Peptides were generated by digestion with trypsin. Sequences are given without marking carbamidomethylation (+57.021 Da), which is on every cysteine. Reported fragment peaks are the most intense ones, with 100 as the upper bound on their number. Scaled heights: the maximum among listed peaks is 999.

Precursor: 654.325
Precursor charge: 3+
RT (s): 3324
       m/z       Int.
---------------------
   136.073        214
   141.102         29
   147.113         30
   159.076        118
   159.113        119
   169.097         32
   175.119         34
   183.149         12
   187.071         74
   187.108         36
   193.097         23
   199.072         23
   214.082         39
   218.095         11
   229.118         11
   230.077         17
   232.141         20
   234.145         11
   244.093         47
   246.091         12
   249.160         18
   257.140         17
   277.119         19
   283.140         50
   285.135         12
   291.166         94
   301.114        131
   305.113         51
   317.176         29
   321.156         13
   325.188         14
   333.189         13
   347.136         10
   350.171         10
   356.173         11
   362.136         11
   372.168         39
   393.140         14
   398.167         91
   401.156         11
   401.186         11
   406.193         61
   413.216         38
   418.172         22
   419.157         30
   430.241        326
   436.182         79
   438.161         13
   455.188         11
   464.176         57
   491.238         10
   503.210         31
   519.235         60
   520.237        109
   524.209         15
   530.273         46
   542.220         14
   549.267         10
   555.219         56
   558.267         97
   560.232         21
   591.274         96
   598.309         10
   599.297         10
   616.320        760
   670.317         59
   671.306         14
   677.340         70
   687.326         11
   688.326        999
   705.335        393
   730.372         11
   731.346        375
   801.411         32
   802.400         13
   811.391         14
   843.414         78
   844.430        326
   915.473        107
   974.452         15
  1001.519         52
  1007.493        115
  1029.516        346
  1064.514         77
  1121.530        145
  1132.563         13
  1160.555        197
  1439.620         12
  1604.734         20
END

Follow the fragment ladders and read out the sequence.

Precursor m/z = 654.325, charge = 3+, neutral mass = 1959.953 Da.

Reading from the C-terminal end, the y series starts at water plus a proton (19.018):
y1 147.113: +128.095 = K
y2 234.145: +87.032 = S
y3 291.166: +57.021 = G
y4 406.193: +115.027 = D
y5 520.237: +114.044 = N
y6 591.274: +71.037 = A
y7 688.326: +97.052 = P
y8 801.411: +113.085 = L/I
Step from the last y ion to MH+: 1159.55 = a stretch that the mass alone does not identify

b ladder (N-terminus first), start = proton (1.007):
b2 187.108: +186.101 = a gap that could be S + V
b3 350.171: +163.063 = Y
b5 558.267: +208.096 = a gap that could be A + H
b6 705.335: +147.068 = F
b8 915.473: +210.138 = a gap that could be L/I + P
b9 1029.516: +114.043 = N
b10 1160.555: +131.039 = M

What the steps support is <186.101>Y<208.096>F<210.138>NMLPANDGSK; they leave the rest open. L is written for L/I.

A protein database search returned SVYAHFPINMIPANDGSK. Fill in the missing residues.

SV weighs 186.100, for the gap of 186.101.
AH weighs 208.096, for the gap of 208.096.
PI weighs 210.137, for the gap of 210.138.
Whole peptide: calculated 1959.951 Da, measured 1959.953.

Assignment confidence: almost certain, 99%
Matched peaks: 147.113 [y1] | 234.145 [y2] | 291.166 [y3] | 406.193 [y4] | 520.237 [y5] | 591.274 [y6] | 688.326 [y7] | 801.411 [y8] | 187.108 [b2] | 350.171 [b3] | 558.267 [b5] | 705.335 [b6] | 915.473 [b8] | 1029.516 [b9] | 1160.555 [b10] | 503.210 [y5-NH3] | 670.317 [y7-H2O] | 671.306 [y7-NH3] | 169.097 [b2-H2O] | 687.326 [b6-H2O] | 677.340 [b12-NH3²⁺] | 159.113 [a2] | 530.273 [a5] | 1001.519 [a9] | 1132.563 [a10] | 218.095 [NM-CO internal] | 230.077 [ND internal] | 246.091 [NM internal] | 257.140 [HF-CO internal] | 283.140 [PAN internal] | 285.135 [HF internal] | 325.188 [PIN internal] | 356.173 [AHF internal] | 372.168 [YAH internal] | 398.167 [PAND internal] | 455.188 [PANDG internal] | 519.235 [YAHF internal] | 542.220 [PANDGS internal] | 136.073 [imm Y]
Likely interfering peptide: DAGGYIDWPTGR, 2+, precursor 654.31. Ions: 175.119 [y1] | 187.071 [b2] | 232.141 [y2] | 244.093 [b3] | 301.114 [b4] | 333.189 [y3] | 430.241 [y4] | 464.176 [b5] | 616.320 [y5] | 731.346 [y6] | 844.430 [y7] | 1007.493 [y8] | 1064.514 [y9] | 1121.530 [y10]